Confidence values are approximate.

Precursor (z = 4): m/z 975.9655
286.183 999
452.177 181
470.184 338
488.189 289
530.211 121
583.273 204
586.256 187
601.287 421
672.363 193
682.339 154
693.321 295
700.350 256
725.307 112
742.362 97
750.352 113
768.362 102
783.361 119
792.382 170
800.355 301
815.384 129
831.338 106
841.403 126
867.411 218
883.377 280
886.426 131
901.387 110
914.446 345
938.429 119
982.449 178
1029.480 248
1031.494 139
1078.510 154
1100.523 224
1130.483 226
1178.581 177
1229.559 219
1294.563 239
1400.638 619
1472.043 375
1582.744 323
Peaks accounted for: y3 = 286.183, b14 = 1400.638, b6 = 601.287, b9 = 914.446, b5-18 = 470.184, b16-18 = 1582.744, b5 = 488.189, b7 = 700.350, b10 = 1029.480, b11 = 1100.523, b12 = 1229.559, b6-18 = 583.273, a7 = 672.363, b7-18 = 682.339, b8 = 815.384, y8-17 = 841.403
Proposed sequence: EGDSVIVDVDAEGNVTVLNGGSGTPTTSLEEQEDSLPVA (prob. 0.60)
Measured neutral mass: 3899.833 Da

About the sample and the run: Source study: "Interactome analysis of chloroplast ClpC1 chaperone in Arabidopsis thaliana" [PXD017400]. Organism: Arabidopsis thaliana. Conditions of this sample: material: rosette leaf, StrepTactin affinity eluate. enzyme=trypsin. Spectra were acquired on Q Exactive.